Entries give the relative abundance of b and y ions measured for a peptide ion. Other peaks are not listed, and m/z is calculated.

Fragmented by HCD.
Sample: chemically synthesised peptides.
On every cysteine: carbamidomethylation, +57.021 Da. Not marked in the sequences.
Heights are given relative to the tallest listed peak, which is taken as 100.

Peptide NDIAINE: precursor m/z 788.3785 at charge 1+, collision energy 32
  230.077 47% b2+
  262.103 22% y2+
  343.161 100% b3+
  375.187 4% y3+
  414.198 69% b4+
  446.225 2% y4+
  527.282 4% b5+

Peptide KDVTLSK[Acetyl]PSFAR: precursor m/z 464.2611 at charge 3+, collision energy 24
  175.119 2% y1+
  289.158 37% y5++
  374.211 4% y6++
  393.224 4% y3+
  407.737 2% b7++
  417.727 2% y7++
  444.245 2% b4+
  480.257 9% y4+
  557.329 21% b5+
  577.309 100% y5+
  644.361 12% b6+
  747.415 2% y6+
  814.467 10% b7+

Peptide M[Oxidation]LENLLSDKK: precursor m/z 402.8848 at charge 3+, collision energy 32
  138.108 3% y2++
  147.113 13% y1+
  239.137 6% y4++
  261.127 20% b2+
  275.208 52% y2+
  295.679 4% y5++
  390.169 12% b3+
  390.235 10% y3+
  473.764 1% y8++
  477.267 100% y4+
  504.212 26% b4+
  590.351 25% y5+
  617.296 20% b5+
  703.435 3% y6+
  817.478 3% y7+

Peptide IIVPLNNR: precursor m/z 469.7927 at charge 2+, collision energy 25
  227.175 67% b2+
  307.174 23% y5++
  326.244 15% b3+
  356.709 26% y6++
  403.205 1% y3+
  516.289 2% y4+
  613.342 100% y5+
  712.410 46% y6+
  825.494 3% y7+

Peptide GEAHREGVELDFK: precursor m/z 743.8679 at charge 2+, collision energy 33
  147.113 31% y1+
  187.071 6% b2+
  258.108 2% b3+
  294.181 86% y2+
  395.167 3% b4+
  409.208 12% y3+
  418.704 4% b8++
  468.737 5% y8++
  483.225 19% b9++
  522.292 8% y4+
  539.767 6% b10++
  551.268 7% b5+
  597.281 57% b11++
  615.317 5% y10++
  650.836 20% y11++
  651.335 12% y5+
  670.815 10% b12++
  680.311 6% b6+
  737.333 3% b7+
  807.425 3% y7+
  836.401 11% b8+
  936.467 6% y8+
  965.444 30% b9+
  1078.528 10% b10+
  1092.568 5% y9+
  1193.555 100% b11+
  1340.623 10% b12+

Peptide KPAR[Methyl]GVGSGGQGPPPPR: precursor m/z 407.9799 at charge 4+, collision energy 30
  175.119 7% y1+
  226.155 1% b2+
  233.642 10% y4++
  272.172 7% y2+
  282.169 15% y5++
  369.224 30% y3+
  384.230 2% b8++
  412.741 11% b9++
  441.251 38% b10++
  466.277 100% y4+
  505.281 13% b11++
  533.791 31% b12++
  563.330 17% y5+
  620.352 10% y6+
  623.399 1% b6+
  680.420 2% b7+
  824.474 2% b9+